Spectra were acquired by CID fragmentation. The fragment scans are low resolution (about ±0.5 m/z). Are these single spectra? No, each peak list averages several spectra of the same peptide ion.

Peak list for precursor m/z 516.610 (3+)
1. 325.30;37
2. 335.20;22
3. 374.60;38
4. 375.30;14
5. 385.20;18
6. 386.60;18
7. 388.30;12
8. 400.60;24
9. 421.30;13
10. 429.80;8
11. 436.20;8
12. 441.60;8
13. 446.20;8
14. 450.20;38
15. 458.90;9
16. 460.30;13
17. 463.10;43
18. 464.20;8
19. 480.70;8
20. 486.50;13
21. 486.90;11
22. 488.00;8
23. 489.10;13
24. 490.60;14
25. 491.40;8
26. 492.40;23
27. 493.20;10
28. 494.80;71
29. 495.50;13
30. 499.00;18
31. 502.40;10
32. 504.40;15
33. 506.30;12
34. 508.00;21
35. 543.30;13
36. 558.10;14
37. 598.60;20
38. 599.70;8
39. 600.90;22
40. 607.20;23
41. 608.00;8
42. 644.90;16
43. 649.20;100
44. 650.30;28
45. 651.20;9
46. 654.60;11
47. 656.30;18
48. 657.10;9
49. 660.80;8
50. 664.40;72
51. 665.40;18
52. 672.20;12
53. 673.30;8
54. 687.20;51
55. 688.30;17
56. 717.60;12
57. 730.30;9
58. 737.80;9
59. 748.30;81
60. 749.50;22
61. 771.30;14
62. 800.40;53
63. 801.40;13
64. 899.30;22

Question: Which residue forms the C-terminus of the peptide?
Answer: R = arginine.

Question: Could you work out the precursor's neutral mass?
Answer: In daltons, 1546.808, from (m/z − 1.00728) × 3.

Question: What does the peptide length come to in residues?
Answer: It has 12 residues.

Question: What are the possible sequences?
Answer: {"KPIYNAIVWQC(cam)R": "99%"}

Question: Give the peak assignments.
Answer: 325.30 y4^2; 335.20 y2 or b6-H2O^2; 374.60 y5^2; 400.60 b7^2; 450.20 b8^2; 463.10 y3; 464.20 y3 M+1; 543.30 b9^2; 607.20 b10^2; 649.20 y4; 650.30 y4 M+1; 687.20 b11^2 or b6; 730.30 y5-H2O; 748.30 y5; 800.40 b7; 801.40 b7 M+1